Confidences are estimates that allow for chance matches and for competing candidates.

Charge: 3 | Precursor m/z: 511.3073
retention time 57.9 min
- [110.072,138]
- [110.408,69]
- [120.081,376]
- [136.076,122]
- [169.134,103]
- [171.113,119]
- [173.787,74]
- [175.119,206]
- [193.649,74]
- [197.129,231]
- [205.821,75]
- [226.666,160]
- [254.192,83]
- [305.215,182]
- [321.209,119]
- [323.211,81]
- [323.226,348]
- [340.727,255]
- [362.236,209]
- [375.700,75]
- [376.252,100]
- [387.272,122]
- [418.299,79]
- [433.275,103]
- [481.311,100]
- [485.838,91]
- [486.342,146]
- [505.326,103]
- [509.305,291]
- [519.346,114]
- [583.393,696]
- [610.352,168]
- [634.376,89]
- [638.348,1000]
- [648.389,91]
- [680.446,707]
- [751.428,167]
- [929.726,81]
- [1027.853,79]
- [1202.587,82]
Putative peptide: [+304.2071]-GFEITPPVVLR
Conf.: secure, 99%
Formula: C66[13C]7H119N15[15N]2O18
Calculated monoisotopic mass: 1530.9095 Da
Intensity explained: 66%
Cleavages seen: 9 of 10
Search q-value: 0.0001
Protein match: Nucleophosmin (NPM1, P06748)
Organism: Homo sapiens
Precursor neutral mass: 1530.900 Da
Specificity: one end was not made by the enzyme
Order taken from the database: V9-L10
Explained peaks:
Imm-F 120.08
int PV-CO 169.13
y1 175.12
int PV 197.13
tag ion 305.22
y6^2 340.73
b1 362.24
y3 387.27
a2 481.31
y4 486.34
b2 509.31
y5 583.39
a3 610.35
b3 638.35
y6 680.45
b4 751.43

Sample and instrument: Origin (species): Homo sapiens. The sample: strain: LNCaP; material: nuclear lysate. enzyme=trypsin. These are HCD spectra acquired on Orbitrap Exploris 480.